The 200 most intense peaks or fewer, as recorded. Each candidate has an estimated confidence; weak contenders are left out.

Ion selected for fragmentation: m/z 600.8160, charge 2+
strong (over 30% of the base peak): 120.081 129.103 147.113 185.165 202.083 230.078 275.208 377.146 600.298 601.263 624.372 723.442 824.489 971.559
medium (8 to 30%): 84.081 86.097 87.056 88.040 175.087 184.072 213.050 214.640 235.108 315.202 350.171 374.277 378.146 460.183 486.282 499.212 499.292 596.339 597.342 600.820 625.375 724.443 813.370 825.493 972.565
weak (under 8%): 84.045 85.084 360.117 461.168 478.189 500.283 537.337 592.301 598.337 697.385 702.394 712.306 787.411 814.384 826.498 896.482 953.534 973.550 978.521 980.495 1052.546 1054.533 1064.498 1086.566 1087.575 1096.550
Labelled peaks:
147.113: y1
275.208: y2
374.277: y3
537.337: y4
624.372: y5
723.442: y6
824.489: y7
971.559: y8
486.282: y8²⁺
230.078: b2
377.146: b3
478.189: b4
129.103: y1-H2O
213.050: b2-NH3
360.117: b3-NH3
460.183: b4-H2O
461.168: b4-NH3
87.056: a1
202.083: a2
592.301: precursor-NH3²⁺
600.820: precursor²⁺
350.171: VSY internal
84.081: immonium K-NH3
88.040: immonium D
120.081: immonium F
85.084: immonium K-NH3 13C
378.146: b3 13C
625.375: y5 13C
724.443: y6 13C
825.493: y7 13C
826.498: y7 13C2
972.565: y8 13C
Rank 1: NDFTVSYVKK
Confidence: high, 99%
Monoisotopic mass: 1199.6186 Da | Mass error: -1.0 ppm | Explained intensity: 67% | Bonds covered: 8 of 9 | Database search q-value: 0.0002 | From protein: Peroxiredoxin (PF3D7_1027300, Q8IJD0) | Location: 131-140 | Taxon: Plasmodium falciparum | Measured neutral mass: 1199.617 Da | Order taken from the database: N1-D2

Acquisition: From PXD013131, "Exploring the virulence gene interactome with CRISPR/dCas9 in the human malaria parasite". The sample analysed here came from Plasmodium falciparum 3D7. The sample: strain: 3D7. The proteins had been digested by trypsin. The instrument was Q Exactive HF-X, and the fragmentation method was HCD.